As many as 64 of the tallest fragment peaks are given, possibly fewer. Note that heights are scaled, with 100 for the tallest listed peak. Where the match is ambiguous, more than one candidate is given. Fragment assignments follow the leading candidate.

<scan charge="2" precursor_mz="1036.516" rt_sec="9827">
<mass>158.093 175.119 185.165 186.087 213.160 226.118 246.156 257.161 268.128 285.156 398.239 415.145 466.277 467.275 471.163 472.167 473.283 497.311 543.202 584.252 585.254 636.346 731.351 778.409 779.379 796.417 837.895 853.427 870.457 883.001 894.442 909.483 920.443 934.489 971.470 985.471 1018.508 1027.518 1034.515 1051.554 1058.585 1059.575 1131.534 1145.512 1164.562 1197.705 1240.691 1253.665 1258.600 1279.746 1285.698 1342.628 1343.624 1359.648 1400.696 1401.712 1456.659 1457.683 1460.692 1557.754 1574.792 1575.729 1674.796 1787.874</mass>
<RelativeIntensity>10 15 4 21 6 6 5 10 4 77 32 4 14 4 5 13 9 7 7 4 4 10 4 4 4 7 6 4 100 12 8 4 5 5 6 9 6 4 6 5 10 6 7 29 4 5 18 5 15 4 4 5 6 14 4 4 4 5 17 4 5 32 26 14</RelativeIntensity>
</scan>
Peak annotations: [(158.093, "a2"), (175.119, "y1"), (185.165, "VI-CO internal"), (186.087, "b2"), (213.160, "VI internal"), (246.156, "y2"), (257.161, "a3"), (268.128, "b3-NH3"), (285.156, "b3"), (398.239, "b4"), (473.283, "y4"), (497.311, "b5"), (636.346, "y5"), (796.417, "b8-H2O"), (837.895, "y14(2+)"), (853.427, "y7-NH3"), (870.457, "y7"), (894.442, "y15(2+)"), (1027.518, "p-H2O(2+)"), (1145.512, "y9"), (1258.600, "y10"), (1342.628, "y11-NH3"), (1343.624, "y11-NH3 isotope"), (1359.648, "y11"), (1460.692, "y12"), (1575.729, "y13"), (1674.796, "y14"), (1787.874, "y15")]
Candidate peptides: {"NAVIVDTTIC(+57.02)DPHYNLAR": "high, 99%"}
Modifications: carbamidomethylation on C10; Formula: C89H142N26O29S; Explained intensity: 69%; Bonds covered: 13 of 17; Protein match: General transcription factor 3C polypeptide 1 (GTF3C1, Q12789); Species: Homo sapiens; Observed mass: 2071.017 Da; Stretches of unproven order: N1-A2, C10-D11, P12-H13, N15-L16

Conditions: Sample: Homo sapiens. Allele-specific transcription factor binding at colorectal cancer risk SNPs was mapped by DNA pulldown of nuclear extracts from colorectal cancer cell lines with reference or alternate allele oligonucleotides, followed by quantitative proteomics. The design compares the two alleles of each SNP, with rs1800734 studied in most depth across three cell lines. Recorded for this sample: strain: LoVo. Enzyme used for proteolysis: trypsin. The peptide ions were fragmented by HCD.